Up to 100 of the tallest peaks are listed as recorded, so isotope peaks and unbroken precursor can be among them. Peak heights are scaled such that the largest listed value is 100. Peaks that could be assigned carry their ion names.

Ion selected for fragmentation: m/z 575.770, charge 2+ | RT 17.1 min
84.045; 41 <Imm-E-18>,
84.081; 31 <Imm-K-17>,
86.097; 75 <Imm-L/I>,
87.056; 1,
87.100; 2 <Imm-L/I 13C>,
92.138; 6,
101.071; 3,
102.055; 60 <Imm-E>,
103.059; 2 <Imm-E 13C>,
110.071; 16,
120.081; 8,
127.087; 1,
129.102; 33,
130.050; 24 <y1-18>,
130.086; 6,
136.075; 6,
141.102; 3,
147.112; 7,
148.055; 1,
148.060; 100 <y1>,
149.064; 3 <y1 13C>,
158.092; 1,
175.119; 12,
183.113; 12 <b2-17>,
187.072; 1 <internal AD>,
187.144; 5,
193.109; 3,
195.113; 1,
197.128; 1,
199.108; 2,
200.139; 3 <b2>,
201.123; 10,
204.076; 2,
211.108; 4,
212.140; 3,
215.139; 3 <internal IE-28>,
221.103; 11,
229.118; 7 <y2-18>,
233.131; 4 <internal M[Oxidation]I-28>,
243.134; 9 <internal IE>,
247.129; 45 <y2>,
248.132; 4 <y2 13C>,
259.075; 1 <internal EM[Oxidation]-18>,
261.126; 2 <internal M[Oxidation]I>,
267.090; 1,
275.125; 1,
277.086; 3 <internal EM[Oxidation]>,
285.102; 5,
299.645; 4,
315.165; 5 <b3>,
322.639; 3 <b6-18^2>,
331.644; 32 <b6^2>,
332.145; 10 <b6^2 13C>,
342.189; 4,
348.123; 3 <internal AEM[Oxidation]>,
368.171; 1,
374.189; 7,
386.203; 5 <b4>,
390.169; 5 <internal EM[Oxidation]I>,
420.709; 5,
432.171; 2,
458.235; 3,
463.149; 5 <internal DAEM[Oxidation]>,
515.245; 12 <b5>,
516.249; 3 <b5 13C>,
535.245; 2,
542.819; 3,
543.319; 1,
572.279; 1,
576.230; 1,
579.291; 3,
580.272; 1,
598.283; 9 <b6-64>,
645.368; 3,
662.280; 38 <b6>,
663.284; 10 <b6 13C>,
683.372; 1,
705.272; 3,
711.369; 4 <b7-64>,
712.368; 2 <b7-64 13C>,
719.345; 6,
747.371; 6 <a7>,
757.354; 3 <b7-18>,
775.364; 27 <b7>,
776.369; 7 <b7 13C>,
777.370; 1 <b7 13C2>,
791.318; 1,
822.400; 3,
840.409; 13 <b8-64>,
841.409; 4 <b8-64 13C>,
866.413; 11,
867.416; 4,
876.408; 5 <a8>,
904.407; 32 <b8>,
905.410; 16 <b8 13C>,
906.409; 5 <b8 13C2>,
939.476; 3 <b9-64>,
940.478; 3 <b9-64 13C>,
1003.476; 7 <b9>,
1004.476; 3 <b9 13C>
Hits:
1. KADAEM[Oxidation]IEVE, near certain, 99%
Modified residues: oxidation on M6 | Elemental formula: C47H79N11O20S | Bond coverage: 8 of 9 | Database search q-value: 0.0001 | Order not shown by the fragments: K1-A2

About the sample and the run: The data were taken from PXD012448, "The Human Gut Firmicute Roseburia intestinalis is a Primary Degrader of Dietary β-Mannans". The sample is from Roseburia intestinalis L1-82. The peptides come from proteins digested with trypsin. MS instrument: Q Exactive | fragmentation: HCD.